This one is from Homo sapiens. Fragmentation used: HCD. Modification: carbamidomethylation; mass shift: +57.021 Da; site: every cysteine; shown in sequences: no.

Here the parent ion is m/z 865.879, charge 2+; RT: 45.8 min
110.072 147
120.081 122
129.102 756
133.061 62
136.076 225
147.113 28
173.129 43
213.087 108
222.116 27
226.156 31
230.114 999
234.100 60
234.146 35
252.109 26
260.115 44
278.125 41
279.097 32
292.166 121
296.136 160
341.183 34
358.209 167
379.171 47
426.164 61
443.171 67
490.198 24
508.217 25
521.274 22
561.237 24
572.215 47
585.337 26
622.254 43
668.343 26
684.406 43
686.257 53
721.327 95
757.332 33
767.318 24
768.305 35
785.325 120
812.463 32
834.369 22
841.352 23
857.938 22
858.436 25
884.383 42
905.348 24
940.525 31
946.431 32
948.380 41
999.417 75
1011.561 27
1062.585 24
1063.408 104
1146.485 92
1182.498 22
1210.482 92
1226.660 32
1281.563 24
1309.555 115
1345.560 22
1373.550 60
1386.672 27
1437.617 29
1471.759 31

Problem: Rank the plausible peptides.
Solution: GTHM[+15.9949]ENVYDFYKPN
Estimated confidence: 0.99

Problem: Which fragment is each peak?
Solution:
imm(H) 110.072
imm(F) 120.081
y1 133.061
imm(Y) 136.076
y2-NH3 213.087
internal-KP 226.156
y2 230.114
b3-H2O 278.125
internal-YD 279.097
internal-YK 292.166
b3 296.136
y3-NH3 341.183
y3 358.209
b4-CH4SO 379.171
internal-YDF 426.164
b4 443.171
internal-M[+15.9949]ENV 490.198
b5-CH4SO 508.217
y4 521.274
b5 572.215
b6-CH4SO 622.254
y5 668.343
b6 686.257
b7-CH4SO 721.327
a7 757.332
b7-H2O 767.318
b7-NH3 768.305
b7 785.325
y7 946.431
b8 948.380
b9-CH4SO 999.417
b9 1063.408
b10-CH4SO 1146.485
b10 1210.482
b11-CH4SO 1309.555
a11 1345.560
b11 1373.550

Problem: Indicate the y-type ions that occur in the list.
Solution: y1, y2, y3, y4, y5 and y7.

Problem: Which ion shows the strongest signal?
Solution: mz=230.114; ion=y2; description=the last 2 residues (PN), charge 1+

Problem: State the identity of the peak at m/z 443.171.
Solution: You are looking at b4 at m/z 443.171, which corresponds to the first 4 residues (GTHM), charge 1+.

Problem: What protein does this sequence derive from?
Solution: Hydroxymethylglutaryl-CoA synthase, mitochondrial (HMGCS2, P54868), residues 232 to 245.